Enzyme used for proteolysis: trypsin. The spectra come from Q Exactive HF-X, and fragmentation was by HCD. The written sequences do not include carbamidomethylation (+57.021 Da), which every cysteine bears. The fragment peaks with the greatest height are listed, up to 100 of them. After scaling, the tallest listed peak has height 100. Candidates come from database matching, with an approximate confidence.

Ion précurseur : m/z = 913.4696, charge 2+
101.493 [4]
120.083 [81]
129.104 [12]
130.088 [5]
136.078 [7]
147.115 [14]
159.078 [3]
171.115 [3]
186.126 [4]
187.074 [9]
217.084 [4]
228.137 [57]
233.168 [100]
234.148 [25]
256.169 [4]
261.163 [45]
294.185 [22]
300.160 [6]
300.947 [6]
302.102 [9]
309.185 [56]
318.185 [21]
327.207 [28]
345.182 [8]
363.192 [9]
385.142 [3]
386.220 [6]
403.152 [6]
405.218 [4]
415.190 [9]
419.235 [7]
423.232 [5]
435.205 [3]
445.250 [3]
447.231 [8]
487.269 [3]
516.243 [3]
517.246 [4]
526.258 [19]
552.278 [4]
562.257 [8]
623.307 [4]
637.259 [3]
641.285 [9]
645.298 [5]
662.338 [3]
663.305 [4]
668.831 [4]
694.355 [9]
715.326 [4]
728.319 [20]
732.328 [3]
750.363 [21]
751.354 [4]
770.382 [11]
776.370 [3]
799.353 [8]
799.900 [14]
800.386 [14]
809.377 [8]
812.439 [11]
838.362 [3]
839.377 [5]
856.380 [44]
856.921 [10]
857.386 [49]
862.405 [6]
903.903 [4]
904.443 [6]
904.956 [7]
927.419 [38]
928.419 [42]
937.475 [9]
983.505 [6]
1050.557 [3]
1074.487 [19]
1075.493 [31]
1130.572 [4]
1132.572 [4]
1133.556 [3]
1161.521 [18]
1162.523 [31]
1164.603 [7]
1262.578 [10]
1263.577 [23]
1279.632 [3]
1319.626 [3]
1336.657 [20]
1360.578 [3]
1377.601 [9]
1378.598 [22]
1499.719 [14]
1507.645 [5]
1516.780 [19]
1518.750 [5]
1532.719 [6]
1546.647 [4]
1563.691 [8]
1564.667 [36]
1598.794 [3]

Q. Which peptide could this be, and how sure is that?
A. INVYGDNLKDAAEEFK
Probability: 90%

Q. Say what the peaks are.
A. immonium F = 120.083, b2 = 228.137, b3 = 327.207, y2 = 294.185, y13++ = 750.363, y12 = 1336.657, y14++ = 799.900, y1 = 147.115, y13 = 1499.719, y1-H2O = 129.104, y15++ = 856.921, y8 = 937.475, y6 = 694.355, y7 = 809.377, y10 = 1164.603, precursor-NH3++ = 904.956, immonium Y = 136.078, y1-NH3 = 130.088, y3 = 423.232, b6-NH3 = 645.298, y3-H2O = 405.218, b10 = 1132.572, y4 = 552.278, y5 = 623.307, y12++ = 668.831, y14 = 1598.794, y9 = 1050.557, y12-NH3 = 1319.626, y11 = 1279.632, b7 = 776.370

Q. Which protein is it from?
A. YtxH domain-containing protein (RAK27_12110, A0AAW9JV24, Carnobacterium maltaromaticum), residues 85 to 100.

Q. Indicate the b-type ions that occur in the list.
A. b2, b3, b7 and b10.

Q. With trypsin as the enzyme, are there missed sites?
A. Missed cleavage count: 1; located after K9.

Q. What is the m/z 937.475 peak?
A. The identity of the m/z 937.475 peak is y8: the last 8 residues (KDAAEEFK), charge 1+.